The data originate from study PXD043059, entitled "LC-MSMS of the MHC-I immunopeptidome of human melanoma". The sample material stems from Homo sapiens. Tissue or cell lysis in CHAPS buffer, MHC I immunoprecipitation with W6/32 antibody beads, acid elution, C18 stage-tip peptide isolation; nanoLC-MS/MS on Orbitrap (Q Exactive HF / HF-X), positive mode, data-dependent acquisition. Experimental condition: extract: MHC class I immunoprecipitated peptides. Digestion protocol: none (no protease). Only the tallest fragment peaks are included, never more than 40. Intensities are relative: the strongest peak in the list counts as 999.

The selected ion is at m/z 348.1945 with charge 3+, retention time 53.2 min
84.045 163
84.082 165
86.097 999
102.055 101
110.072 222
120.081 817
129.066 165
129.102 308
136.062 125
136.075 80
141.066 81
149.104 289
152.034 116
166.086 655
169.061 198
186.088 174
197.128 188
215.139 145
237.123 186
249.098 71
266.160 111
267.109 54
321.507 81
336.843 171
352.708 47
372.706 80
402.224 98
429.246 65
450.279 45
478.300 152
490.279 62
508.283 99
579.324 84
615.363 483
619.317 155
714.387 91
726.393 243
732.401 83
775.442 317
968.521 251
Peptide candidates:
1) GQIEHKLAF, very high
PTMs: none; Molecular formula: C48H75N13O13; Calculated monoisotopic mass: 1041.5607 Da; Precursor mass error: +0.9 ppm; Intensity explained: 65%; From protein: Lipid droplet-associated hydrolase (LDAH, Q9H6V9); Taxon: Homo sapiens; Observed mass: 1041.562 Da; Residues whose order the peaks leave open: G1-Q2, K6-L7
Assignments: 86.097 [Imm-L/I], 120.081 [Imm-F], 166.086 [y1+], 615.363 [y5+], 968.521 [y8-NH3+], 726.393 [y6-H2O+], 110.072 [Imm-H], 169.061 [b2-NH3+], 237.123 [y2+], 186.088 [b2+], 84.082 [Imm-K-NH3], 84.045 [Imm-E-H2O], 478.300 [y4+], 266.160 [int. HK], 102.055 [Imm-E], 372.706 [y6++], 249.098 [int. EH-H2O], 429.246 [y7++], 267.109 [int. EH], 450.279 [int. HKLA]